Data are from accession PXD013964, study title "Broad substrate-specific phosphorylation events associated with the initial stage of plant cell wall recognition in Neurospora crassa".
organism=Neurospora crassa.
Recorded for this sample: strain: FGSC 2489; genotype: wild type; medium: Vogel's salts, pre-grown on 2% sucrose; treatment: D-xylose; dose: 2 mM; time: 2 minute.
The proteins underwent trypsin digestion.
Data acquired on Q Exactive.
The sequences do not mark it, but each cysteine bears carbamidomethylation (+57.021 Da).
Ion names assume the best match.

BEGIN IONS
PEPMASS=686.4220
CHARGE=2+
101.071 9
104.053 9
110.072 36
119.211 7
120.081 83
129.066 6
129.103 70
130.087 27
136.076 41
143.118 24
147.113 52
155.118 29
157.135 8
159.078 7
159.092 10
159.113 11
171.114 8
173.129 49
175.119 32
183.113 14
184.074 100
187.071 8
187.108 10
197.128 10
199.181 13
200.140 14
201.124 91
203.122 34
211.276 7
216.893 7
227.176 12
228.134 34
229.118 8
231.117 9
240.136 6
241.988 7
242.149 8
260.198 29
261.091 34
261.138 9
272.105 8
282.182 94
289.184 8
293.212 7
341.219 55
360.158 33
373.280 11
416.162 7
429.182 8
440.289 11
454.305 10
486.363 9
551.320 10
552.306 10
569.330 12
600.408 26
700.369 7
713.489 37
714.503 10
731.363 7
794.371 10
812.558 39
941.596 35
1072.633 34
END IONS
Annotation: b3-18 (282.182); b2 (201.124); y1-18 (129.103); internal-INL (341.219); y1 (147.113); a2 (173.129); y7 (812.558); y6 (713.489); y8 (941.596); y9 (1072.633); internal-VME (360.158); y2 (260.198); y1-17 (130.087); y5 (600.408); b2-18 (183.113); internal-VINL (440.289); y3 (373.280); Imm-M (104.053); y4 (486.363)
Candidate sequences:
1) LSVMEVINLLLK (probable, 90%)
Mods: none
Chemical formula: C63H114N14O17S
Cleavages seen: 10 of 11
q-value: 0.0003
Source protein: Uncharacterized protein (NCU02494, Q7SG70)
Residues: 2177-2188
Species: Neurospora crassa
Order taken from the database: L1-S2